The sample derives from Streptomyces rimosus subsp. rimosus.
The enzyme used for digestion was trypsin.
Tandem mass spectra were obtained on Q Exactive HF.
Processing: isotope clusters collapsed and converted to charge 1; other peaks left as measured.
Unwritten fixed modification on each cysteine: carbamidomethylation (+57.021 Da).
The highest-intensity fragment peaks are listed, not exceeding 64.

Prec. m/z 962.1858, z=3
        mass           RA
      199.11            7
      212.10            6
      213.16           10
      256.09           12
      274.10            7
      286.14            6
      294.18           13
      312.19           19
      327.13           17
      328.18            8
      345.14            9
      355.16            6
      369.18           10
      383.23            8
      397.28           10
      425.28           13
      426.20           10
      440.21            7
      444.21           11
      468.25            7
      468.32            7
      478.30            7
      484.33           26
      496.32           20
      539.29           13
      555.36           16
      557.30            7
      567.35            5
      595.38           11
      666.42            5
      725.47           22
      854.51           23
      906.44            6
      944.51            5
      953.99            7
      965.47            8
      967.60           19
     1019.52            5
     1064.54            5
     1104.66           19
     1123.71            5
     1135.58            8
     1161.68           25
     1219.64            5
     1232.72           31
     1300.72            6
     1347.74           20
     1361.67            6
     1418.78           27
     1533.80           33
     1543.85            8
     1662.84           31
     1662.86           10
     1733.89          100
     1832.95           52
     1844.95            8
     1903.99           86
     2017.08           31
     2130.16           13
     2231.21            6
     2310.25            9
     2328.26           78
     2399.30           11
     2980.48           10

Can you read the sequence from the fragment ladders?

Precursor: m/z 962.1858; charge: 3+; neutral mass: 2883.536 Da.

y series, reading in from the C-terminus, initial value water plus a proton (19.018):
y? 484.33: +465.31 = a gap, left open
y? 555.36: +71.03 = A
y? 725.47: +170.11 = perhaps A + V, or G + L/I (order unknown)
y? 854.51: +129.04 = E
y? 967.60: +113.09 = L/I
y? 1104.66: +137.06 = H
y? 1161.68: +57.02 = G
y? 1232.72: +71.04 = A
y? 1347.74: +115.02 = D
y? 1418.78: +71.04 = A
y? 1533.80: +115.02 = D
y? 1662.84: +129.04 = E
y? 1733.89: +71.05 = A
y? 1832.95: +99.06 = V
y? 1903.99: +71.04 = A
y? 2017.08: +113.09 = L/I
y? 2130.16: +113.08 = L/I
y? 2231.21: +101.05 = T
y? 2328.26: +97.05 = P
y? 2399.30: +71.04 = A
Spacing between the final y ion and MH+: 485.24 = a gap, left open

b series from the N-terminal end, starting value H+ (1.007):
b2 213.16: +212.15 = perhaps L/I + V (order unknown)
b3 328.18: +115.02 = D
b? 557.30: +229.12 = perhaps Q + T (order unknown)

From b 328.18, y 2399.30 and the neutral mass: 158.07 = perhaps A + S, or G + T (order unknown)

The steps fix <212.15>D<158.07>APTLLAVAEDADAGHLE<170.11>A<465.31>, where a mass stands for residues that they leave open. Read L as L or I.

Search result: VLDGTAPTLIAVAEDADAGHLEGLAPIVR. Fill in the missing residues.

212.15 Da is VL, whose residues add up to 212.152.
158.07 Da is GT, whose residues add up to 158.069.
170.11 Da is GL, whose residues add up to 170.106.
465.31 Da is PIVR, whose residues add up to 465.306.
Whole peptide: calculated 2883.534 Da, measured 2883.536.

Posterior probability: 99%
Fragment ions: 484.33 (y4+) | 555.36 (y5+) | 725.47 (y7+) | 854.51 (y8+) | 967.60 (y9+) | 1104.66 (y10+) | 1161.68 (y11+) | 1232.72 (y12+) | 1347.74 (y13+) | 1418.78 (y14+) | 1533.80 (y15+) | 1662.84 (y16+) | 1733.89 (y17+) | 1832.95 (y18+) | 1903.99 (y19+) | 2017.08 (y20+) | 2130.16 (y21+) | 2231.21 (y22+) | 2328.26 (y23+) | 2399.30 (y24+) | 213.16 (b2+) | 328.18 (b3+) | 557.30 (b6+) | 2310.25 (y23-H2O+) | 468.25 (b5-H2O+) | 539.29 (b6-H2O+) | 199.11 (PT internal) | 256.09 (DGT-H2O internal) | 274.10 (DGT internal) | 286.14 (LDG internal) | 294.18 (PTL-H2O internal) | 312.19 (PTL internal) | 345.14 (DGTA internal) | 383.23 (APTL internal) | 397.28 (LIAV internal) | 425.28 (PTLI internal) | 496.32 (PTLIA internal) | 595.38 (PTLIAV internal)